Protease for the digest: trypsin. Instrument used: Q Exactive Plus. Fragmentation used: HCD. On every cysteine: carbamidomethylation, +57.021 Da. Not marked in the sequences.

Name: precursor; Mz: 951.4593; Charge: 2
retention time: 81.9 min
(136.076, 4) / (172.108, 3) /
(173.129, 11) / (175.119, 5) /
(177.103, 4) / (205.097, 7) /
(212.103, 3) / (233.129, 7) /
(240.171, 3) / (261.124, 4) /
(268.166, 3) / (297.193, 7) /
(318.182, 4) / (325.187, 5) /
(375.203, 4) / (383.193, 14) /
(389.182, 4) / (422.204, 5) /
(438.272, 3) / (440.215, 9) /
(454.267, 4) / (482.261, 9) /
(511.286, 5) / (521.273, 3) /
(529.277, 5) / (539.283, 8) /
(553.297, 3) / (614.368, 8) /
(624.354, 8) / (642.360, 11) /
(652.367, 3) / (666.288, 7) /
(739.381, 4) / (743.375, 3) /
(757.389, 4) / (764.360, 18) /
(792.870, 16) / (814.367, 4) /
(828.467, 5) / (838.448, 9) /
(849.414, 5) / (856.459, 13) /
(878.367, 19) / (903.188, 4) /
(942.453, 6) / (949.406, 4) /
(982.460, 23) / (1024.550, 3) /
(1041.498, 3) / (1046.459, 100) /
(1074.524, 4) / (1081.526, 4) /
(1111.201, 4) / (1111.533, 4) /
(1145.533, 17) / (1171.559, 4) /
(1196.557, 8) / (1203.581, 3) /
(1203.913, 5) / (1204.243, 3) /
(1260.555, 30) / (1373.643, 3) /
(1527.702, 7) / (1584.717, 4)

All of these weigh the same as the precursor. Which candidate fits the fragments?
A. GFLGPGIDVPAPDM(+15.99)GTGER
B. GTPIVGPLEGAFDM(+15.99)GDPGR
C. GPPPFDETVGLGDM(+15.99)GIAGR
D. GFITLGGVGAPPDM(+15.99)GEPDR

Candidate A, GFLGPGIDVPAPDM(+15.99)GTGER.

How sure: 99%
Peak assignments: 1046.459 = y10, 1260.555 = y12, 982.460 = y10-CH4SO, 878.367 = y8, 764.360 = y15++, 1145.533 = y11, 792.870 = y16++, 383.193 = int. PGID, 856.459 = b9, 642.360 = b7, 482.261 = int. PGIDV, 838.448 = b9-H2O, 624.354 = b7-H2O, 614.368 = a7, 1196.557 = y12-CH4SO, 666.288 = y6, 1527.702 = y15, 205.097 = b2, 942.453 = p-H2O++, 529.277 = b6, 325.187 = int. LGPG, 175.119 = y1, 828.467 = a9, 849.414 = y17++, 739.381 = b8-H2O, 814.367 = y8-CH4SO, 318.182 = b3, 757.389 = b8, 375.203 = b4, 949.406 = y9, 177.103 = a2, 1081.526 = y11-CH4SO, 268.166 = int. LGP, 1024.550 = b11, 1373.643 = y13, 212.103 = int. GPG